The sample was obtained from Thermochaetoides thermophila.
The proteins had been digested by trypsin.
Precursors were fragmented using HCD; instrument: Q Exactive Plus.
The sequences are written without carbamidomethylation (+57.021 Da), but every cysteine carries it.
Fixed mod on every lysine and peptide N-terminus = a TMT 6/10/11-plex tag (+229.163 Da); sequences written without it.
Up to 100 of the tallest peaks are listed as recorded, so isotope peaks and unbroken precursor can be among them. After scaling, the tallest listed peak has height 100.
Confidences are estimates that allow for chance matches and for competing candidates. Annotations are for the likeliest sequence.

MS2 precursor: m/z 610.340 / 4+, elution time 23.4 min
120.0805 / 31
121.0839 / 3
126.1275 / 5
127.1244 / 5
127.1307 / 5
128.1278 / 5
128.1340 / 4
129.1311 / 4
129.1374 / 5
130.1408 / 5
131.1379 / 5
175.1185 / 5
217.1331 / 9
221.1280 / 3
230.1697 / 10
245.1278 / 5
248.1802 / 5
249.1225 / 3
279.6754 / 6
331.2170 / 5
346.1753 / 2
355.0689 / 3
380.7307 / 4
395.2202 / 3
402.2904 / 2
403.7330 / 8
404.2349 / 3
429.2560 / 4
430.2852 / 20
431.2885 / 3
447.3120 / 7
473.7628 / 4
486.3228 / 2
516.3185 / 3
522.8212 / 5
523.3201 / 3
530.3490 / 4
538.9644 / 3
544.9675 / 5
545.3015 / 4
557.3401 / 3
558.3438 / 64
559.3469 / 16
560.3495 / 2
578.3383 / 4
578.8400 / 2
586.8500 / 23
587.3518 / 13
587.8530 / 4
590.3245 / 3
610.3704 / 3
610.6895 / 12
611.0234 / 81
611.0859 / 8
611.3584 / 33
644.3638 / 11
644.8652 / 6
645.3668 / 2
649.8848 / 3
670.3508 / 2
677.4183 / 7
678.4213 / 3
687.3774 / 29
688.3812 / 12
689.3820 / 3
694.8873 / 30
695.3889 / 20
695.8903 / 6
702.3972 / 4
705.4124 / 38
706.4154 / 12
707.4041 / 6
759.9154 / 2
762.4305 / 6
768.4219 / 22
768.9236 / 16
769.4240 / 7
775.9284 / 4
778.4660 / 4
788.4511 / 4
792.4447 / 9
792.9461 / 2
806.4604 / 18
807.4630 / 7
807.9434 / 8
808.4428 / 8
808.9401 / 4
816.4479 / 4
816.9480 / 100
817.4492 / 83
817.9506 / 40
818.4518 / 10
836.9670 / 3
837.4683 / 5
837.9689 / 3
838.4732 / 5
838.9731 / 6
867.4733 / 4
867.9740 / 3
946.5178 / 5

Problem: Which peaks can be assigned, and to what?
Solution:
y(1)	175.12
y(6)	590.32
y(7)	687.38
y(8)(2+)	522.82
y(9)(2+)	586.85
y(10)(2+)	644.36
y(11)(2+)	694.89
y(12)(2+)	768.42
y(13)(2+)	816.95
y(13)(3+)	544.97
y(14)(2+)	867.47
b(1)	331.22
b(2)	430.29
b(3)	558.34
b(4)	705.41
b(5)	806.46
y(9)-17(2+)	578.34
y(12)-17(2+)	759.92
y(13)-18(2+)	807.94
b(5)-18	788.45
a(2)	402.29
a(3)	530.35
a(4)	677.42
a(5)	778.47
int. PF-28	217.13
int. FT-28	221.13
int. PF	245.13
int. FT	249.12
int. FTP	346.18
int. QK	486.32
int. TDQK	702.40
int. PFTDQK	946.52
imm. F	120.08
intact tag	230.17
reporter	126.13
reporter	127.12
reporter	127.13
reporter	128.13
reporter	128.13
reporter	129.13
reporter	129.14
reporter	130.14
reporter	131.14
imm. F+i	121.08
b(2)+i	431.29
y(8)(2+)+i	523.32
y(13)(3+)+i	545.30
b(3)+i	559.35
b(3)+2i	560.35
y(9)-17(2+)+i	578.84
y(9)(2+)+i	587.35
y(9)(2+)+2i	587.85
y(10)(2+)+i	644.87
y(10)(2+)+2i	645.37
a(4)+i	678.42
y(7)+i	688.38
y(7)+2i	689.38
y(11)(2+)+i	695.39
y(11)(2+)+2i	695.89
b(4)+i	706.42
y(12)(2+)+i	768.92
y(12)(2+)+2i	769.42
b(5)+i	807.46
y(13)-18(2+)+i	808.44
y(13)-18(2+)+2i	808.94
y(13)(2+)+i	817.45
y(13)(2+)+2i	817.95
y(13)(2+)+3i	818.45
y(14)(2+)+i	867.97

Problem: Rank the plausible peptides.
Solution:
1. TVQFTPFTDQKPGTSGLR: 0.99